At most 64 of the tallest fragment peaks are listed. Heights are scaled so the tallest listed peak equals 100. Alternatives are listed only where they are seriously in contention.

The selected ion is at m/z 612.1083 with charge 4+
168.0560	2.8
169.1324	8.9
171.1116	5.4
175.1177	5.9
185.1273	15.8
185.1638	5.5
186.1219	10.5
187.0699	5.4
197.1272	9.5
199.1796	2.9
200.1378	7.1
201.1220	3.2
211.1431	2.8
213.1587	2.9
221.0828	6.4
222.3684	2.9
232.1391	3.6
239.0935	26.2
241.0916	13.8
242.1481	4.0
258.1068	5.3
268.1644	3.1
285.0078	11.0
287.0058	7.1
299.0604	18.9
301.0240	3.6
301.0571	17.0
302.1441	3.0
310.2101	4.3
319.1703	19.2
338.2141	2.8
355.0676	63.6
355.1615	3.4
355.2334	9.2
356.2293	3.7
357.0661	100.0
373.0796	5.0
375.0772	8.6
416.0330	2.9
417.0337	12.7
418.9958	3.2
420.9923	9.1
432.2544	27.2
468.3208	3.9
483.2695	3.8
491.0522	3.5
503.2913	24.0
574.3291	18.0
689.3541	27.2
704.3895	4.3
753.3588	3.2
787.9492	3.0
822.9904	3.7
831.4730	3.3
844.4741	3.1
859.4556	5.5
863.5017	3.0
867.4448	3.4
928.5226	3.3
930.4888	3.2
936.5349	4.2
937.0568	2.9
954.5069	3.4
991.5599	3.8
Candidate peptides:
#1 ALIGLGKPGEAKPVLAAGIDAALSGR - confident, 99%
Theoretical neutral mass: 2444.4115 Da
Protein's organism: Nitrospira moscoviensis
Identified fragments: 175.1177 (y1+), 232.1391 (y2+), 319.1703 (y3+), 432.2544 (y4+), 503.2913 (y5+), 574.3291 (y6+), 689.3541 (y7+), 859.4556 (y9+), 930.4888 (y10+), 185.1273 (b2+), 355.2334 (b4+), 468.3208 (b5+), 302.1441 (y3-NH3+), 242.1481 (AGI internal), 258.1068 (GEA internal), 310.2101 (PVL internal), 355.1615 (PGEA internal), 356.2293 (GLGK internal)

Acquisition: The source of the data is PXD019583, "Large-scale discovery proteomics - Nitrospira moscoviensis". Sampled organism(s): Nitrospira moscoviensis. Experimental condition: run type: fraction series; strain: M-1; genome: NZ_CP011801.1; material: cells; medium: NOB mineral salts medium with nitrite; setting: membrane bioreactor, steady state; extract: soluble protein fraction, high pH reversed-phase fractionated; fraction: high pH fraction 7. Cleavage enzyme: trypsin. The instrument used was Q Exactive.